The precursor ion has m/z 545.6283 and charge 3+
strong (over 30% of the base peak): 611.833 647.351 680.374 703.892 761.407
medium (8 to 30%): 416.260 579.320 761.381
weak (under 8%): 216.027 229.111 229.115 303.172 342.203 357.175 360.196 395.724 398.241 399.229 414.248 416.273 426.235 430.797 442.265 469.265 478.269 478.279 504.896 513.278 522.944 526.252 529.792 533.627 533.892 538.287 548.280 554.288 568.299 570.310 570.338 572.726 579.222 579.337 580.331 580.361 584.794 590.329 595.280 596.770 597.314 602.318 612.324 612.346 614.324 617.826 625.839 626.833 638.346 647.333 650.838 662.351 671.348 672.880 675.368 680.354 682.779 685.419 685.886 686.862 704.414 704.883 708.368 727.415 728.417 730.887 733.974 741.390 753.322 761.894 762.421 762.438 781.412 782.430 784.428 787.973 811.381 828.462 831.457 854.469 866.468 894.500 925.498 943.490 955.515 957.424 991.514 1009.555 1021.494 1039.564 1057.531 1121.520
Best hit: LDLAGRDITTYLQR - 99%
Modifications: none
Chemical formula: C71H119N21O23
Calculated monoisotopic mass: 1633.8788 Da
Error: -9.6 ppm
Explained intensity: 59%
Cleavages seen: 11 of 13
From protein: Actin, cytoplasmic 2 (NEF87_003313, A0ABY6HUK8)
Residues: 181-194
Taxon: Candidatus Lokiarchaeum
Neutral mass: 1633.863 Da
Labelled peaks: b2+ = 229.115; y2+ = 303.172; b3+ = 342.203; int(DLAG) = 357.175; y3-NH3+ = 399.229; y3+ = 416.260; b9-H2O++ = 469.265; b9++ = 478.269; y4+ = 579.320; y10++ = 611.833; y11-H2O++ = 638.346; y11++ = 647.351; y5-H2O+ = 662.351; y5+ = 680.374; y12++ = 703.892; b13++ = 730.887; b7+ = 741.390; y13++ = 761.407; y6+ = 781.412; b8+ = 854.469; y7+ = 894.500; b9+ = 955.515; y8-H2O+ = 991.514

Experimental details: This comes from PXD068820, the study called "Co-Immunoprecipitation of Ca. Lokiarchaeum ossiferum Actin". This one is from Candidatus Lokiarchaeum ossiferum. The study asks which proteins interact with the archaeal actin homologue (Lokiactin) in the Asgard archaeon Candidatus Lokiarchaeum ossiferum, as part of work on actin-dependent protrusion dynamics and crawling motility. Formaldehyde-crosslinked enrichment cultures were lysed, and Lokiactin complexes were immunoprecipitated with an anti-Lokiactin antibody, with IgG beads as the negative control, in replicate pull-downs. Recorded for this sample: material: formaldehyde-crosslinked cell lysate; treatment: IgG beads (control); extract: immunoprecipitation, on-bead digest. Protease used: trypsin. Data were collected on timsTOF HT.